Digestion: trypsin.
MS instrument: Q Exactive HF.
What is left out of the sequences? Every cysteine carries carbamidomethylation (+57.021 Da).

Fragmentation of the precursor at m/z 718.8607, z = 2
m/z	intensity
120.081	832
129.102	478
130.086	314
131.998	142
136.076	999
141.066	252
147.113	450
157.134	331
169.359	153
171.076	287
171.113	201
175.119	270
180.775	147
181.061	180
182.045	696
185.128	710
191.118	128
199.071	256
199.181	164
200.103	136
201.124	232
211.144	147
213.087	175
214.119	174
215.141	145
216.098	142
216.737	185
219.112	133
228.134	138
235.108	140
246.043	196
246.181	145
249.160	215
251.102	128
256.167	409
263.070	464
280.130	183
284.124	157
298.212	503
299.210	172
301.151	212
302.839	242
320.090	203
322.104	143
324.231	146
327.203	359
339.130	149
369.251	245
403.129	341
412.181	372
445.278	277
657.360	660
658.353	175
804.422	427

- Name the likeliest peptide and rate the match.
  * DM[+15.9949]GTIVFPDAQVK | 99%

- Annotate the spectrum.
  120.08,imm(F)
129.10,y1-H2O
130.09,y1-NH3
147.11,y1
199.07,b2-CH4SO
246.18,y2
263.07,b2
284.12,int. PDA
320.09,b3
403.13,b4-H2O
412.18,int. PDAQ
445.28,y4
657.36,y6
804.42,y7

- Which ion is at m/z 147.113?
  The signal at m/z 147.113 is annotated y1: the last residue (K), charge 1+.

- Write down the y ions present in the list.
  y1, y2, y4, y6 and y7.